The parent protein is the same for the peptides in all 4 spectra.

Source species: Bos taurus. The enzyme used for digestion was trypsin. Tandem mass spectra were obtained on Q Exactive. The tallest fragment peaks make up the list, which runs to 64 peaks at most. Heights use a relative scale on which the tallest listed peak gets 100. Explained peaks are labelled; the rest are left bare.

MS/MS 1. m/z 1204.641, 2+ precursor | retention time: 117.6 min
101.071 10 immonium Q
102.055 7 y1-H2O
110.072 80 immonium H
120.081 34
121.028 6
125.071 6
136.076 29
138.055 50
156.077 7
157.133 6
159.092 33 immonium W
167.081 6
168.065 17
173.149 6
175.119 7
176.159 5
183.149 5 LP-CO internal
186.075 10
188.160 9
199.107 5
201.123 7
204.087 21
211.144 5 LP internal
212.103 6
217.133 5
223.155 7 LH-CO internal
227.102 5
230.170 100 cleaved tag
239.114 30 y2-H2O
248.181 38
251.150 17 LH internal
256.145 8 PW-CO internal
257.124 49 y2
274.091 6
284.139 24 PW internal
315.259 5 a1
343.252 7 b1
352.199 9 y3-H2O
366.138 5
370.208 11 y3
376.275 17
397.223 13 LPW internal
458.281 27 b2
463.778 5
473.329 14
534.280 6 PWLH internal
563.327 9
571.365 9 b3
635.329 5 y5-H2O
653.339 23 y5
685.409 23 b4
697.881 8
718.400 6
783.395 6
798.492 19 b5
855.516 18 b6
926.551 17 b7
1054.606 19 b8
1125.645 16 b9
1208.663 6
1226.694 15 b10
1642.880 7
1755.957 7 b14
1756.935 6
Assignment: (tmt)-LDLNLGAQATWTELPWLHT (99%)

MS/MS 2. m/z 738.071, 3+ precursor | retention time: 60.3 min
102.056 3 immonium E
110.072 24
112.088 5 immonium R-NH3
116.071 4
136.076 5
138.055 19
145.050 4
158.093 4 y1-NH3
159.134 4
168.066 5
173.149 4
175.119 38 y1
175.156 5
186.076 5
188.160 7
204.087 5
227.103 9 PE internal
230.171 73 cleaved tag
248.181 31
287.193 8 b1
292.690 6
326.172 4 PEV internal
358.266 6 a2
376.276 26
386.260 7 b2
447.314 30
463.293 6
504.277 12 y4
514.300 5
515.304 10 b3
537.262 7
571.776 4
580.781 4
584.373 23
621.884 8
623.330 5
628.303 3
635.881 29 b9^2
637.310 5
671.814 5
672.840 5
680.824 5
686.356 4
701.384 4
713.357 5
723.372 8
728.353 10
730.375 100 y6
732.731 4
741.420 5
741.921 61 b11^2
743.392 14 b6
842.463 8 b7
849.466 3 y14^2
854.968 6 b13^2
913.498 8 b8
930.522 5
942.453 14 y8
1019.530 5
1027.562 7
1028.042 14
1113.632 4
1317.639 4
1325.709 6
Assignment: (tmt)-GVEGGNVAK(tmt)PDPEVTER (99%)

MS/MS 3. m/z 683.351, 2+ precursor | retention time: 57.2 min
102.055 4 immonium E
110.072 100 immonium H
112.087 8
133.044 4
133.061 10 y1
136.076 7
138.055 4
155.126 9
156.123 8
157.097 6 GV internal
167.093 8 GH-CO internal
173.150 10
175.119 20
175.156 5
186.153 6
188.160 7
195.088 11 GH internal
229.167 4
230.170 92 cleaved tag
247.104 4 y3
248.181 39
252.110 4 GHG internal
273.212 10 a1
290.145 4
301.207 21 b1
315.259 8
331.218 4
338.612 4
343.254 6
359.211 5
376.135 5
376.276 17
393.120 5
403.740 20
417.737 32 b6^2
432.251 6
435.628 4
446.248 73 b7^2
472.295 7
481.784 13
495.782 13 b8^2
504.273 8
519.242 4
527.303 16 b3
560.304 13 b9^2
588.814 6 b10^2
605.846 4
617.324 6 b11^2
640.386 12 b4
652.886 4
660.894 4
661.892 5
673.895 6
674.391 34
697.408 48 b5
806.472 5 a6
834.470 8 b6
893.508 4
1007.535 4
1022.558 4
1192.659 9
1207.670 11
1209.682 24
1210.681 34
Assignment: (tmt)-APELGHGVEGGN (99%)

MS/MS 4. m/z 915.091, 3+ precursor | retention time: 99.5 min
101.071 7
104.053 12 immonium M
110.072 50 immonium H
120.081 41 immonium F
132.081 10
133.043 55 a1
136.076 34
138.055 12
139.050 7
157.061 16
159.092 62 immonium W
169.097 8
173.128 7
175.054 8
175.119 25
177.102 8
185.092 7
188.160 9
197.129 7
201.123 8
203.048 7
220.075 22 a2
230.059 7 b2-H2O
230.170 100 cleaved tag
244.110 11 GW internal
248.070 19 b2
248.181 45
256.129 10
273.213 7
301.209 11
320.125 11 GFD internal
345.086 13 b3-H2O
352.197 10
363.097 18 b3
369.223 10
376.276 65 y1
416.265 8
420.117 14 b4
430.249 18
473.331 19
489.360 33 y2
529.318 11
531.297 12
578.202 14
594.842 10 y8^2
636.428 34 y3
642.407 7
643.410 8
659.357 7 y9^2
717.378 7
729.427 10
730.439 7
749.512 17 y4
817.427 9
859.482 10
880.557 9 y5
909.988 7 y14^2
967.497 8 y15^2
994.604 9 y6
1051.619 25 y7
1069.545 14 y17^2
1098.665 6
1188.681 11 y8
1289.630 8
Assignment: C(cam)SDGWGFDATTLDEHGNMLFLK(tmt) (99%)

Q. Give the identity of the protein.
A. Hemopexin (HPX, Q3SZV7).

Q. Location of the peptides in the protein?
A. APELGHGVEGGN (29-40), GVEGGNVAKPDPEVTER (35-51), CSDGWGFDATTLDEHGNMLFLK (52-73), LDLNLGAQATWTELPWLHT (376-394).

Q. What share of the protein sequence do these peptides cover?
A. 14% coverage, from 64 of 459 residues.